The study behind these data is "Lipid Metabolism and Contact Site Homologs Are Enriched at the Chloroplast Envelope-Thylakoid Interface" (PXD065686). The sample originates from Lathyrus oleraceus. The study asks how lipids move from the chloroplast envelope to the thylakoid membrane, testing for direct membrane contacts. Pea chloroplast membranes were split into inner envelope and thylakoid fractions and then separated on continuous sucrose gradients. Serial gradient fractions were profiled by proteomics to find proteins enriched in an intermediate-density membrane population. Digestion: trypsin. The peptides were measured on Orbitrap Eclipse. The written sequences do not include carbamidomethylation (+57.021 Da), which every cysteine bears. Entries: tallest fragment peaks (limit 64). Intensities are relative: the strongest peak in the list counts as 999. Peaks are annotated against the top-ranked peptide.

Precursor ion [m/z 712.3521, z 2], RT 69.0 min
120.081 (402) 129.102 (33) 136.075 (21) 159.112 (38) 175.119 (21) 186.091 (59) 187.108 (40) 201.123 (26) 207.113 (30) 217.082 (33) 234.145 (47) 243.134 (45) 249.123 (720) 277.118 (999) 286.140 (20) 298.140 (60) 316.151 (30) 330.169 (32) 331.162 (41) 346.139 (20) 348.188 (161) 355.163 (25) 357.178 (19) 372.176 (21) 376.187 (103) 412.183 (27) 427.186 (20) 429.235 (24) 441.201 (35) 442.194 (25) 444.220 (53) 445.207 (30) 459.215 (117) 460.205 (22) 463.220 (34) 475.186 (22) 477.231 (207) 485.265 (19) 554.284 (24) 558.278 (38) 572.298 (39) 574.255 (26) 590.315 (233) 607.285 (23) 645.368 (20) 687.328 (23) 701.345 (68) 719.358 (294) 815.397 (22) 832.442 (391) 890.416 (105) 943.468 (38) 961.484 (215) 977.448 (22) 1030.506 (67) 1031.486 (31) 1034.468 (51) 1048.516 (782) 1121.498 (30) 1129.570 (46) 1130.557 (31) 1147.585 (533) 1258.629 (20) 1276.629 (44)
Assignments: y2 234.145; y3 348.188; y4 477.231; y5 590.315; y6 719.358; y7 832.442; y8 961.484; y9 1048.516; y10 1147.585; y11 1276.629; b2 277.118; b3 376.187; b4 463.220; y1-H2O 129.102; y3-NH3 331.162; y4-NH3 460.205; y6-H2O 701.345; y8-H2O 943.468; y9-H2O 1030.506; y9-NH3 1031.486; y10-H2O 1129.570; y10-NH3 1130.557; y11-H2O 1258.629; b4-H2O 445.207; b5-H2O 574.255; a2 249.123; internal VS-CO 159.112; internal VS 187.108; internal SE 217.082; internal EL 243.134; internal EVS-H2O 298.140; internal EVS 316.151; internal SEL 330.169; internal IEN 357.178; internal ELE 372.176; internal VSEL 429.235; internal ELEI 485.265; imm(F) 120.081
Potential peptides:
- FEVSELEIENSK (99%)
Modifications: none
Molecular formula: C62H98N14O24
Mass error: +1.3 ppm
Share of listed intensity explained: 87%
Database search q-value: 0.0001
Neutral mass: 1422.690 Da
Order taken from the database: S11-K12